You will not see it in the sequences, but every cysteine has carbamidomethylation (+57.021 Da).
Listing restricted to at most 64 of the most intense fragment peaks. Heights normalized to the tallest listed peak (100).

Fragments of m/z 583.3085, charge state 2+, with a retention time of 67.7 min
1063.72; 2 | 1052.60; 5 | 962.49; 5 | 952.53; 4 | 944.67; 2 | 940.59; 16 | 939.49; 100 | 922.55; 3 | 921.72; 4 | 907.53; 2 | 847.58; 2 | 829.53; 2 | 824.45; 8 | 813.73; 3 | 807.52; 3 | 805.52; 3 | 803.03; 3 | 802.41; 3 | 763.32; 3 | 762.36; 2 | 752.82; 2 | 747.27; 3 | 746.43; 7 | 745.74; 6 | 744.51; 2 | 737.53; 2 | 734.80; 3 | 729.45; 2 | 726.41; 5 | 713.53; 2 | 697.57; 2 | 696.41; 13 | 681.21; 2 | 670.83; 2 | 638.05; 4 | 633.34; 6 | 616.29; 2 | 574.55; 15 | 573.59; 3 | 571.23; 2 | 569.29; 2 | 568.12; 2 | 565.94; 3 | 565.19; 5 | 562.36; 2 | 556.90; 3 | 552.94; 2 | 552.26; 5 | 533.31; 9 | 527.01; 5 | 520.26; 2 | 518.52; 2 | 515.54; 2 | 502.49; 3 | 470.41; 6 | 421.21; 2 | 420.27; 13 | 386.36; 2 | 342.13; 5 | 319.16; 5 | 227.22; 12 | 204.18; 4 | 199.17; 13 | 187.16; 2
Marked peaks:
* 939.49 = y8
* 940.59 = y8+i
* 574.55 = p-H2O²⁺
* 199.17 = a2
* 696.41 = y6
* 227.22 = b2
* 533.31 = y5
* 824.45 = y7
* 633.34 = b5
* 342.13 = b3
* 527.01 = y9²⁺
* 1052.60 = y9
* 805.52 = b7
* 807.52 = y7-NH3
* 697.57 = y6+i
Ranked matches:
1. ILDKYGDDVK, 0.99
Elemental formula: C52H84N12O18; Monoisotopic mass: 1164.6027 Da; Error: -0.2 ppm; Explained intensity: 58%; Cleavages seen: 6 of 9; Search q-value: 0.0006; Measured neutral mass: 1164.602 Da; Order not fixed by the main ion series: G6-D7, D8-K10

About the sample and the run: Organism(s): Staphylococcus aureus subsp. aureus str. Newman. The sample: strain: Newman; material: cells; medium: chemically defined medium without methionine; treatment: methionine addition after methionine deprivation; dose: 10 mM methionine; time: 240 min after methionine addition; method: Orbitrap Elite, label-free. The proteins were cleaved with trypsin. The fragmentation method was CID. Fragment tolerance: 0.5 m/z.